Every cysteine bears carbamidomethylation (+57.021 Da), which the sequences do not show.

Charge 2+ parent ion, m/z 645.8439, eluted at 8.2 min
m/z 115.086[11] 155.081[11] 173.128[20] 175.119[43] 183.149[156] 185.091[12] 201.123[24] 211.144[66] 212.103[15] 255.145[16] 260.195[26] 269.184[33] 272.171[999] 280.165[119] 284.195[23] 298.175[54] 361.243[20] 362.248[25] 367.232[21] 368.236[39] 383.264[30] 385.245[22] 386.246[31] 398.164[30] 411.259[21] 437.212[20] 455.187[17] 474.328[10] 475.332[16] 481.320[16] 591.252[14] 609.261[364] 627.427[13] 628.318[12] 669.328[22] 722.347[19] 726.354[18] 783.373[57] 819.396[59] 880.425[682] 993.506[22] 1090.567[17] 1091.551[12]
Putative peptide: LSPLPGGPGAGDPR
Reliability: 99%
Could also be: none close
Chemical formula: C56H91N17O18
Calculated mass: 1289.6728 Da
Share of listed intensity explained: 75%
Backbone bonds with an ion: 8 of 13
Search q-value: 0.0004
Order not shown by the fragments: L1-S2, P8-D12
Annotation:
m/z 115.086[11][none] 155.081[11][int. PG] 173.128[20][a2+] 175.119[43][y1+] 183.149[156][int. PL-CO] 185.091[12][int. SP] 201.123[24][b2+] 211.144[66][int. PL] 212.103[15][int. PGG] 255.145[16][y2-NH3+] 260.195[26][none] 269.184[33][none] 272.171[999][y2+] 280.165[119][b3-H2O+] 284.195[23][none] 298.175[54][b3+] 361.243[20][none] 362.248[25][none] 367.232[21][none] 368.236[39][none] 383.264[30][a4+] 385.245[22][none] 386.246[31][none] 398.164[30][int. PGAGD] 411.259[21][b4+] 437.212[20][int. PGGPGA] 455.187[17][none] 474.328[10][none] 475.332[16][none] 481.320[16][none] 591.252[14][none] 609.261[364][none] 627.427[13][none] 628.318[12][none] 669.328[22][y7+] 722.347[19][none] 726.354[18][y8+] 783.373[57][y9+] 819.396[59][none] 880.425[682][y10+] 993.506[22][y11+] 1090.567[17][y12+] 1091.551[12][none]

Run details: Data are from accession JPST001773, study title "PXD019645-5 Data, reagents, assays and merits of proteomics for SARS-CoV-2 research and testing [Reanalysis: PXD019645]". Proteins were digested with trypsin. Note that the instrument was Orbitrap Fusion Lumos.